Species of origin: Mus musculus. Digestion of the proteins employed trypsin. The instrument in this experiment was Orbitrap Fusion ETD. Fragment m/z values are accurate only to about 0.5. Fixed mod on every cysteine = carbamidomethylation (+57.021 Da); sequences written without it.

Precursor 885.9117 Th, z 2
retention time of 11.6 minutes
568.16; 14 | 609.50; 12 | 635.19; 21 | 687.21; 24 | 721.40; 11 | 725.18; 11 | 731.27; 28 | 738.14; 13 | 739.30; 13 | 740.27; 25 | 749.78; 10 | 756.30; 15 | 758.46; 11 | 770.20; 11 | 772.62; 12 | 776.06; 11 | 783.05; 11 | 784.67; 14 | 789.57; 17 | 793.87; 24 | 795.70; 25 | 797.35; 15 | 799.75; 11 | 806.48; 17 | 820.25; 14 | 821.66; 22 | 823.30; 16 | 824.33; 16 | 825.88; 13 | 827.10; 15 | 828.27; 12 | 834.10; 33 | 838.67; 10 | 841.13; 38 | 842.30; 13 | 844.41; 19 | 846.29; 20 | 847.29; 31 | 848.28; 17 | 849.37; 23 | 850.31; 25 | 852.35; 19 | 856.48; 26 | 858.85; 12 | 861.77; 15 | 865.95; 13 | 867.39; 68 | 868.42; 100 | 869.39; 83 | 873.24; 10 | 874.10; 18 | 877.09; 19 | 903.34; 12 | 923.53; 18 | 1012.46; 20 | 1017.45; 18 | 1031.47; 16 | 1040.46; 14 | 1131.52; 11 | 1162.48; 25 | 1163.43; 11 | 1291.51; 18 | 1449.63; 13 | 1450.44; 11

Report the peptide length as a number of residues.
Length: 14 residues.

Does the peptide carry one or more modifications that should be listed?
No modifications to list.

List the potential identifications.
LAHSAEMYHYQHQR (99%)

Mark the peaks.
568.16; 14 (y4) | 609.50; 12 (none) | 635.19; 21 (none) | 687.21; 24 (none) | 721.40; 11 (none) | 725.18; 11 (none) | 731.27; 28 (y5) | 738.14; 13 (none) | 739.30; 13 (none) | 740.27; 25 (b7) | 749.78; 10 (none) | 756.30; 15 (none) | 758.46; 11 (none) | 770.20; 11 (none) | 772.62; 12 (none) | 776.06; 11 (none) | 783.05; 11 (none) | 784.67; 14 (none) | 789.57; 17 (none) | 793.87; 24 (y12 2+) | 795.70; 25 (none) | 797.35; 15 (none) | 799.75; 11 (none) | 806.48; 17 (none) | 820.25; 14 (none) | 821.66; 22 (none) | 823.30; 16 (none) | 824.33; 16 (none) | 825.88; 13 (none) | 827.10; 15 (none) | 828.27; 12 (none) | 834.10; 33 (none) | 838.67; 10 (none) | 841.13; 38 (none) | 842.30; 13 (none) | 844.41; 19 (none) | 846.29; 20 (none) | 847.29; 31 (none) | 848.28; 17 (none) | 849.37; 23 (none) | 850.31; 25 (none) | 852.35; 19 (none) | 856.48; 26 (none) | 858.85; 12 (none) | 861.77; 15 (none) | 865.95; 13 (none) | 867.39; 68 (none) | 868.42; 100 (y6) | 869.39; 83 (none) | 873.24; 10 (none) | 874.10; 18 (none) | 877.09; 19 (p-H2O 2+) | 903.34; 12 (b8) | 923.53; 18 (none) | 1012.46; 20 (a9) | 1017.45; 18 (none) | 1031.47; 16 (y7) | 1040.46; 14 (b9) | 1131.52; 11 (none) | 1162.48; 25 (y8) | 1163.43; 11 (y8 isotope) | 1291.51; 18 (y9) | 1449.63; 13 (y11) | 1450.44; 11 (y11 isotope)

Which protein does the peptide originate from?
Neural proliferation differentiation and control protein 1 (Npdc1, Q64322), residues 249 to 262.

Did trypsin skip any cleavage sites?
Count: 0.